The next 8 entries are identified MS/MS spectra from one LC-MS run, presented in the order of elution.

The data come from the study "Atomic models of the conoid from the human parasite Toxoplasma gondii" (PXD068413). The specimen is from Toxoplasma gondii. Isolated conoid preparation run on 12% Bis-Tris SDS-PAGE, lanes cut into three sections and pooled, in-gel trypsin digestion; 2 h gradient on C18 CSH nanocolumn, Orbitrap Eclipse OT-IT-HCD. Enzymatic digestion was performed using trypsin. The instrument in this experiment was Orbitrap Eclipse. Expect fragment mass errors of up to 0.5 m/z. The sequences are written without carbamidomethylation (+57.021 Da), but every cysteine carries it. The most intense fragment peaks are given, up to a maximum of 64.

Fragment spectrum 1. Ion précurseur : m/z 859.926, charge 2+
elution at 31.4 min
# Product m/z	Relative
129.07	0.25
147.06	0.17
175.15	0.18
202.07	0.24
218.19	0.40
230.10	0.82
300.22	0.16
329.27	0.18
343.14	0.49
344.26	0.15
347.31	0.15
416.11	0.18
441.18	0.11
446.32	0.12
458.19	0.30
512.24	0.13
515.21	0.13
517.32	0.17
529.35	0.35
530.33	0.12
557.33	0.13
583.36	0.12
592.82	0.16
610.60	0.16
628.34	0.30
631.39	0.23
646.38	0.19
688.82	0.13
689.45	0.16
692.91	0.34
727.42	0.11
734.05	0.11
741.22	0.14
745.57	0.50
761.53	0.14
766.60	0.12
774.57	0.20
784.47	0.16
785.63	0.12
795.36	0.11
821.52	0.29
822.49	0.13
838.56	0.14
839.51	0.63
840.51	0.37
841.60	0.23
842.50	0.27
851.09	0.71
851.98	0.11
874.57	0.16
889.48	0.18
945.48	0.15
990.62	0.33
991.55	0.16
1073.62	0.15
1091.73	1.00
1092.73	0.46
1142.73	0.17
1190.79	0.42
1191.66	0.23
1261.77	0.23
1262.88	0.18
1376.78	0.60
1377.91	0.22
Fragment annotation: 147.06 y1 +K, 218.19 y2 +A, 347.31 y3 +E, 446.32 y4 +V, 517.32 y5 +A, 646.38 y6 +E, 774.57 y7 +K, 889.48 y8 +D, 990.62 y9 +T, 1091.73 y10 +T, 1190.79 y11 +V, 1261.77 y12 +A, 631.39 y12²⁺, 1376.78 y13 +D, 745.57 y14²⁺ +I, 230.10 b2 +ND, 343.14 b3 +I, 458.19 b4 +D, 529.35 b5 +A, 628.34 b6 +V, 945.48 b9 +TTD, 1073.62 b10 +K, 329.27 y3-H2O, 441.18 b4-NH3, 512.24 b5-NH3, 202.07 a2, 851.09 parent-H2O²⁺, 530.33 b5+i, 991.55 y9+i, 1092.73 y10+i, 1191.66 y11+i, 1262.88 y12+i, 1377.91 y13+i
Possible sequences:
1. NDIDAVTTDKEAVEAK, 0.99
Matched intensity: 64% | Neutral mass: 1717.837 Da | Stretches of unproven order: N1-D2

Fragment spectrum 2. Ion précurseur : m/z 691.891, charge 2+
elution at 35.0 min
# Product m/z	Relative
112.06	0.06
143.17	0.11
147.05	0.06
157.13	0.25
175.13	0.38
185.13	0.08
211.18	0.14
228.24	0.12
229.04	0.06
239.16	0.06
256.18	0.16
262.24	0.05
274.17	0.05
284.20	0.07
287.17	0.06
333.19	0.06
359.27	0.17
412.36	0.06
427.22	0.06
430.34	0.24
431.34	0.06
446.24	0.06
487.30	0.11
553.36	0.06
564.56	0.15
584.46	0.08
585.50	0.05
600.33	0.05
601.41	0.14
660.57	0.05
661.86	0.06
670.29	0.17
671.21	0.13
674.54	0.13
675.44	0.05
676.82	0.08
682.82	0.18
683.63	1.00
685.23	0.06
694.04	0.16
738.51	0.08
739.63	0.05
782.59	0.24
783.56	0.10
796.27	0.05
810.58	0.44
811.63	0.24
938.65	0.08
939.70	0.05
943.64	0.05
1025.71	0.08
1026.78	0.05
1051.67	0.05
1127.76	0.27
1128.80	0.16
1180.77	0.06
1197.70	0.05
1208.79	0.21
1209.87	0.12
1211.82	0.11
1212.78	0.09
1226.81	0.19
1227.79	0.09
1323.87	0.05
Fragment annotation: 175.13 y1 +R, 601.41 y5, 943.64 y8 +LTQ, 1127.76 y10 +PS, 564.56 y10²⁺, 1226.81 y11 +V, 256.18 b2 +RV, 553.36 b5 +PSL, 782.59 b7 +TQ, 1208.79 b11, 157.13 y1-H2O, 287.17 y2-NH3, 487.30 y4-NH3, 584.46 y5-NH3, 239.16 b2-NH3, 228.24 a2, 412.36 a4, 938.65 a9, 1051.67 a10, 1180.77 a11, 682.82 parent-H2O²⁺, 783.56 b7+i, 1128.80 y10+i, 1209.87 b11+i, 1227.79 y11+i
Possible sequences:
1. RVPSLTQPSLER, 0.99
Matched intensity: 42% | Neutral mass: 1381.767 Da | Stretches of unproven order: P3-S4, T6-Q7, P8-E11

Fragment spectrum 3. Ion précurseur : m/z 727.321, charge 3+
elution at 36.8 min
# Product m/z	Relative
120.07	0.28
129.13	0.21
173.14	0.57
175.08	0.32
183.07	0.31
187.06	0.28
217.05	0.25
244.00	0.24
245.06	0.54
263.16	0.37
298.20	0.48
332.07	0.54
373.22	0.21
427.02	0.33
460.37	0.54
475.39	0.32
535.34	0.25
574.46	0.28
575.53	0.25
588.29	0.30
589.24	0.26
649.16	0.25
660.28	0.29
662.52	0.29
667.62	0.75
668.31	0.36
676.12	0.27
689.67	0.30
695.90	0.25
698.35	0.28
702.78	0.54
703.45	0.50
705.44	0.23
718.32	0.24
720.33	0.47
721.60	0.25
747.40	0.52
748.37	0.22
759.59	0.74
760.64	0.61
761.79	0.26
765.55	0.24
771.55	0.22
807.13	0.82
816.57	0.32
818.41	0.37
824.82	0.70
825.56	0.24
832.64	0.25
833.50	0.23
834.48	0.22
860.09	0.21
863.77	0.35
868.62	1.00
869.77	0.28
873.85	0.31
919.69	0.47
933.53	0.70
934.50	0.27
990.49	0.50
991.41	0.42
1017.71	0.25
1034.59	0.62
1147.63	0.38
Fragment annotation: 475.39 y4, 588.29 y5 +I, 703.45 y6 +D, 832.64 y7 +E, 919.69 y8 +S, 460.37 y8²⁺, 1034.59 y9 +D, 1147.63 y10 +L, 574.46 y10²⁺, 667.62 y12²⁺ +GE, 702.78 y13²⁺ +A, 824.82 y15²⁺ +ED, 868.62 y16²⁺ +S, 990.49 y18²⁺ +DE, 129.13 y1-H2O, 183.07 b2-H2O, 298.20 b3-H2O, 173.14 a2, 721.60 parent-H2O³⁺
Possible sequences:
1. EADESEDAGELDSEDIATRK, 0.99
Matched intensity: 37% | Neutral mass: 2178.941 Da | Stretches of unproven order: E1-A2, D3-E4, E6-D7, G9-E10, A17-K20

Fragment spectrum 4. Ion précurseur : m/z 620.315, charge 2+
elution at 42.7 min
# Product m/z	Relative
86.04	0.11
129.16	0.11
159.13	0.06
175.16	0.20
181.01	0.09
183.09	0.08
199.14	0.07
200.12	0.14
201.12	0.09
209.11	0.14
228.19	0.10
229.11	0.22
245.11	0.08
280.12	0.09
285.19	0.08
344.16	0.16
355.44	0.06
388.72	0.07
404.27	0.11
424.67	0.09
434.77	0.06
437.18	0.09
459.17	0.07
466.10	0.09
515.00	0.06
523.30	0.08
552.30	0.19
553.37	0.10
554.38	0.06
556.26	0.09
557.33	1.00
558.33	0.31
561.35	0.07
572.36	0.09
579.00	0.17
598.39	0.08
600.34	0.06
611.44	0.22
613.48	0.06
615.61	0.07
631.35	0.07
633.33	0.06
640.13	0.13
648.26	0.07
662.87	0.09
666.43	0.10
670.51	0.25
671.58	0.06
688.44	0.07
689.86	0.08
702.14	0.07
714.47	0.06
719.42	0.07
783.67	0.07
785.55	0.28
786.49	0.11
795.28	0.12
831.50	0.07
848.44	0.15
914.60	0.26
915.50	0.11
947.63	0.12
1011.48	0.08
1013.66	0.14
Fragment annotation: 175.16 y1 +R, 557.33 y5, 670.51 y6 +I, 785.55 y7 +D, 914.60 y8 +E, 1013.66 y9 +V, 209.11 b2-H2O, 552.30 b5-H2O, 199.14 a2, 611.44 parent-H2O²⁺, 558.33 y5+i, 671.58 y6+i, 786.49 y7+i, 915.50 y8+i
Possible sequences:
1. EPVEDIPAVDR, 0.99
Matched intensity: 42% | Neutral mass: 1238.615 Da | Stretches of unproven order: E1-P2, P7-D10

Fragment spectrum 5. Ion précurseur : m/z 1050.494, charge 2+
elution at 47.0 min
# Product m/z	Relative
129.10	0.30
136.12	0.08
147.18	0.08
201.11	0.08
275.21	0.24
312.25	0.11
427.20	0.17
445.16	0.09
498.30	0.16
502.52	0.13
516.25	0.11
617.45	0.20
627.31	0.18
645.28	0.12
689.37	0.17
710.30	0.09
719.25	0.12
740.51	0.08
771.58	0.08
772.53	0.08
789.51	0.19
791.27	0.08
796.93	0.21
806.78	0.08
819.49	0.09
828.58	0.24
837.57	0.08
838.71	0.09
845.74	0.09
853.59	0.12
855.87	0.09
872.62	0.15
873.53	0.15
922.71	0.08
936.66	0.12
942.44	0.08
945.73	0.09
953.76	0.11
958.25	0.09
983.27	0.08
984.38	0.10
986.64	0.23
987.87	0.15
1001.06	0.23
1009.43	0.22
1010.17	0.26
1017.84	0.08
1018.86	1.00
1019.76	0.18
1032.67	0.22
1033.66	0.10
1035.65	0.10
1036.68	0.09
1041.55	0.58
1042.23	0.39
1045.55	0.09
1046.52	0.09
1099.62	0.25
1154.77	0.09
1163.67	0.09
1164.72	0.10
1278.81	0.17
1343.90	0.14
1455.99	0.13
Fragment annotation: 147.18 y1 +K, 275.21 y2 +K, 502.52 y4 +NI, 617.45 y5 +D, 789.51 y7 +GD, 936.66 y8 +M[+15.9949], 1099.62 y9 +Y, 828.58 y14²⁺, 942.44 y16²⁺ +LD, 445.16 b4, 516.25 b5 +A, 645.28 b6 +E, 873.53 b8 +LD, 1164.72 b10 +KY, 129.10 y1-H2O, 771.58 y7-H2O, 772.53 y7-NH3, 312.25 b3-H2O, 427.20 b4-H2O, 498.30 b5-H2O, 627.31 b6-H2O, 740.51 b7-H2O, 1041.55 parent-H2O²⁺, 136.12 imm. Y
Possible sequences:
1. ESLDAELDKYM[+15.9949]GDDNIKK, 0.99
Matched intensity: 39% | Neutral mass: 2098.973 Da | Stretches of unproven order: E1-S2, L3-D4, L7-D8, G12-D13, N15-I16

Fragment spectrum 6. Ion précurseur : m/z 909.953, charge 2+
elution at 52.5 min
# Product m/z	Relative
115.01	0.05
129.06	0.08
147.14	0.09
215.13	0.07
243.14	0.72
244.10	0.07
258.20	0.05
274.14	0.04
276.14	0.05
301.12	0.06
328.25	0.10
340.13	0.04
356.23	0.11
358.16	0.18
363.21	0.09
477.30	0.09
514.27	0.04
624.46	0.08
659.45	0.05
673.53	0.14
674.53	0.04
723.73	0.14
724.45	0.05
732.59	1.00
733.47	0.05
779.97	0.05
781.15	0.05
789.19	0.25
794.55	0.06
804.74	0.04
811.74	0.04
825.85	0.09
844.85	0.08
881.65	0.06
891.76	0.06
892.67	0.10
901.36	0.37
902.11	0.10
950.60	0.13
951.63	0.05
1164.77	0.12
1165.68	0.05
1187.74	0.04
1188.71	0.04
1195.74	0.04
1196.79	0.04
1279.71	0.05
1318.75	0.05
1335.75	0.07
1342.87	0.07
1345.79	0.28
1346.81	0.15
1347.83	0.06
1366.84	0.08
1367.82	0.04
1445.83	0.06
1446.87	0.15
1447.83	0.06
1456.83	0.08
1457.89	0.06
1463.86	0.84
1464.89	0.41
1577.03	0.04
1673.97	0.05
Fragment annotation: 147.14 y1 +K, 276.14 y2 +E, 363.21 y3 +S, 477.30 y4 +N, 624.46 y5 +F, 794.55 y7 +GL, 950.60 y8 +R, 1164.77 y10 +VD, 1279.71 y11 +D, 1366.84 y12 +S, 1463.86 y13 +P, 732.59 y13²⁺, 789.19 y14²⁺ +L, 881.65 y16²⁺ +GQ, 115.01 b2 +GG, 243.14 b3 +Q, 356.23 b4 +L, 1195.74 b12, 1342.87 b13 +F, 1456.83 b14 +N, 129.06 y1-H2O, 258.20 y2-H2O, 1445.83 y13-H2O, 779.97 y14-H2O²⁺, 215.13 a3, 328.25 a4, 901.36 parent-H2O²⁺, 951.63 y8+i, 1165.68 y10+i, 1367.82 y12+i, 1457.89 b14+i, 1464.89 y13+i
Possible sequences:
1. GGQLPSDVDRGLFNSEK, 0.99
Matched intensity: 69% | Neutral mass: 1817.891 Da | Stretches of unproven order: V8-D9, G11-L12

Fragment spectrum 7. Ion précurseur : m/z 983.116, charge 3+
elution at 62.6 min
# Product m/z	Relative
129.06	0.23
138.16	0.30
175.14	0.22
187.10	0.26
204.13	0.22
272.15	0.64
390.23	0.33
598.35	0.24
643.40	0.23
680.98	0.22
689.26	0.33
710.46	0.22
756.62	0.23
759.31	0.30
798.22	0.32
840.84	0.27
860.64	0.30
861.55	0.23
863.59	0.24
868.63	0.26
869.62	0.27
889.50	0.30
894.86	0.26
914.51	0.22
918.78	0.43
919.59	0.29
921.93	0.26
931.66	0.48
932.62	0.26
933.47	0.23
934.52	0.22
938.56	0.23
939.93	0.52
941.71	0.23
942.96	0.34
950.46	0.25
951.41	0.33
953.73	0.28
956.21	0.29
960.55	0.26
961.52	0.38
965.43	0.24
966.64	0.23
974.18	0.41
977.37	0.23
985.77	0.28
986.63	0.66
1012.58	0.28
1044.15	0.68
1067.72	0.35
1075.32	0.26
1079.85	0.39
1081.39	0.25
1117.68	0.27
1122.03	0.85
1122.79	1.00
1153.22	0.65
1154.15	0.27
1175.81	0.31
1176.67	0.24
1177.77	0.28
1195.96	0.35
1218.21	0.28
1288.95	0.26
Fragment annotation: 204.13 y2 +GK, 138.16 y3²⁺ +A, 390.23 y4 +D, 689.26 y6 +WI, 931.66 y9 +GGQ, 1117.68 y11 +AD, 1044.15 y21²⁺, 1079.85 y22²⁺ +A, 1153.22 y23²⁺ +F, 643.40 b7, 951.41 b20²⁺, 914.51 y9-NH3, 977.37 parent-H2O³⁺, 932.62 y9+i
Possible sequences:
1. GEGENGVFAPAAEKEGETGADGGQWIDAGK, 0.90
Matched intensity: 24% | Neutral mass: 2946.326 Da | Stretches of unproven order: G1-V7, P10-G19, G22-Q24, W25-I26, G29-K30

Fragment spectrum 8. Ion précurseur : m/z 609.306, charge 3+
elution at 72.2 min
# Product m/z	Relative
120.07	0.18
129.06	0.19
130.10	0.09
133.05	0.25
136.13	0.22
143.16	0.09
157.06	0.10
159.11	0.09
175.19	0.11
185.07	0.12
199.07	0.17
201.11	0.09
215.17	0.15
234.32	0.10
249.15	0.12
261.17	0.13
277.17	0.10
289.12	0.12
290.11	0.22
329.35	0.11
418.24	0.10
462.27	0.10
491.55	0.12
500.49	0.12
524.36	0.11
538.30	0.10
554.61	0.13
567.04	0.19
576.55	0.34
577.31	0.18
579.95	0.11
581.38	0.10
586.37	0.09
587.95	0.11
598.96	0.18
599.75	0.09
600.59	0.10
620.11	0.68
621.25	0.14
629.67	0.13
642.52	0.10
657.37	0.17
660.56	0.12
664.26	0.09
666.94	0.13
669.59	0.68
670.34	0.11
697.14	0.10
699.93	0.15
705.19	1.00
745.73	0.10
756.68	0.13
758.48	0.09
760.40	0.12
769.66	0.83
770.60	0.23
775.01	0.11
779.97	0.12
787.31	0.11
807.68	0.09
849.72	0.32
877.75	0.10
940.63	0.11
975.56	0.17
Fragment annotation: 175.19 y1 +R, 576.55 y10²⁺, 620.11 y11²⁺ +S, 669.59 y12²⁺ +V, 769.66 y14²⁺ +EA, 849.72 y15²⁺ +C, 129.06 b2 +GA, 289.12 b3 +C, 261.17 a3, 418.24 y3 or b4, 705.19 y13²⁺ or b14²⁺, 120.07 imm. F
Possible sequences:
1. GACEAVSSAFAFLPSRR, 0.99
Matched intensity: 42% | Neutral mass: 1824.896 Da | Stretches of unproven order: G1-A2, E4-A5, S8-R16